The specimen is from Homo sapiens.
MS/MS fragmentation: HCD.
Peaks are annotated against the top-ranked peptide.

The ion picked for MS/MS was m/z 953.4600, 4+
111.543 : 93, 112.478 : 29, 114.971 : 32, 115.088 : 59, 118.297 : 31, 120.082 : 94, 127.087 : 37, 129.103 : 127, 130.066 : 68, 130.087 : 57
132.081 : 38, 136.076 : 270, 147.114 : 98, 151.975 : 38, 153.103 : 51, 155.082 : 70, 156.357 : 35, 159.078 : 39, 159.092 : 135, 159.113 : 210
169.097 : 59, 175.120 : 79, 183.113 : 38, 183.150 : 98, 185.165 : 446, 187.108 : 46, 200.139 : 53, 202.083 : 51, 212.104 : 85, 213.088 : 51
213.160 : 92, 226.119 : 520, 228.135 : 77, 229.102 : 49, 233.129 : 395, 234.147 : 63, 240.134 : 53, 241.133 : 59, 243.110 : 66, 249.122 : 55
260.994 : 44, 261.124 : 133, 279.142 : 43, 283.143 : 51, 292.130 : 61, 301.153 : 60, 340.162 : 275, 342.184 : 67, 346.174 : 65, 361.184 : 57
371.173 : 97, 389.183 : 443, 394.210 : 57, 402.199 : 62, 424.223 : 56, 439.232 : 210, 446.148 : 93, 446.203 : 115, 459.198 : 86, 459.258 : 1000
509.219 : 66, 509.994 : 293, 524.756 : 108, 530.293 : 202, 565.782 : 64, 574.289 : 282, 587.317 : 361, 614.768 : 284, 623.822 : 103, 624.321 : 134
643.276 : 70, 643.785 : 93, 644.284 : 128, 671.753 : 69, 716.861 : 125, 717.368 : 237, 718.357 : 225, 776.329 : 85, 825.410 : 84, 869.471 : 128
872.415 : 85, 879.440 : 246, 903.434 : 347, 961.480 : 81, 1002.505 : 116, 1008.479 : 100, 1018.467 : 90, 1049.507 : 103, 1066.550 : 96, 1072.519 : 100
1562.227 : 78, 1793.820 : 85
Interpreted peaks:
ion	m/z
y1	147.114
y2	234.147
y4	459.258
y5	530.293
y6	587.317
y7	718.357
y9	903.434
y10	1002.505
b2	229.102
b6	644.284
y1-H2O	129.103
y1-NH3	130.087
internal GAP	226.119
internal GNA	243.110
internal GPQ	283.143
internal AQT	301.153
internal PQN	340.162
internal MPL	342.184
internal PQNV	439.232
immonium F	120.082
Call: PMPNGFMGNAQTGVMPLPQNVVGPQGGMVGQMGAPQSK as its M+1 isotope
Estimated probability: 85%
Molecular formula: C162H261N47O49S5
Calculated mass: 3808.7980 Da
Matched intensity: 35%
Bonds covered: 10 of 37
Stretches of unproven order: P1-M2, P3-F6, M7-M28, G30-Q31, P35-Q36